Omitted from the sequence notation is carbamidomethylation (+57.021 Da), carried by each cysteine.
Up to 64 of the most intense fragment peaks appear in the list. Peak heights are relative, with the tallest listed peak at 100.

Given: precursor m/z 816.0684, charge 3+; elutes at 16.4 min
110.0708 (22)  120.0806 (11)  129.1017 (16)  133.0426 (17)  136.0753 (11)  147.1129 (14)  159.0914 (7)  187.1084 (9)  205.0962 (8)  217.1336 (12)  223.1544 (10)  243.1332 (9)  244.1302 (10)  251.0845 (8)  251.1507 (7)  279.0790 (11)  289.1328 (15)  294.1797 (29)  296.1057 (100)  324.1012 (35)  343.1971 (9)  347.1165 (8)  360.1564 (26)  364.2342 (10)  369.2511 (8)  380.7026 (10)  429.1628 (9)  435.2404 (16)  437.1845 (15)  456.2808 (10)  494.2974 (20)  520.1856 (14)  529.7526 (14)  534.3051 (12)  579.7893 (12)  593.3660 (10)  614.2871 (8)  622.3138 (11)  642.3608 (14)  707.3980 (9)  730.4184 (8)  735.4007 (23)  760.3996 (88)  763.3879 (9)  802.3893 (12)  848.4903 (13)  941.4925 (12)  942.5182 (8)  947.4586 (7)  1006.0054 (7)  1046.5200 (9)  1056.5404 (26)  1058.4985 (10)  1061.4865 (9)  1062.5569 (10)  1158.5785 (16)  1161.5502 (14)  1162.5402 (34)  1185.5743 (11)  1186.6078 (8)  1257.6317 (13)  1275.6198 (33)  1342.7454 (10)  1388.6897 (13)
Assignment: CYLEELLHILTDADPEVCKK 99%
Theoretical neutral mass: 2445.1920 Da
Precursor mass error: -3.5 ppm
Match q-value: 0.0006
Measured neutral mass: 2445.183 Da
Order not shown by the fragments: C1-Y2, E4-L7, D12-D14, P15-E16, C18-K19
What each peak is:
immonium H 110.0708
y1-H2O 129.1017
a1 133.0426
immonium Y 136.0753
y1 147.1129
int. LH-CO 223.1544
int. LE 243.1332
int. LH 251.1507
int. CK 289.1328
a2 296.1057
b2 324.1012
int. LLH 364.2342
y6^2+ 380.7026
y3 435.2404
b3 437.1845
b8^2+ 529.7526
y4 534.3051
y6 760.3996
y13^2+ 763.3879
b8 1058.4985
y9 1061.4865
y10 1162.5402
y11 1275.6198
y12 1388.6897

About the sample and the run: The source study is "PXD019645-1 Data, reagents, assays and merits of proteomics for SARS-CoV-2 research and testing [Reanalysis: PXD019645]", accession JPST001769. Enzyme used for proteolysis: trypsin. The instrument used was Orbitrap Fusion Lumos.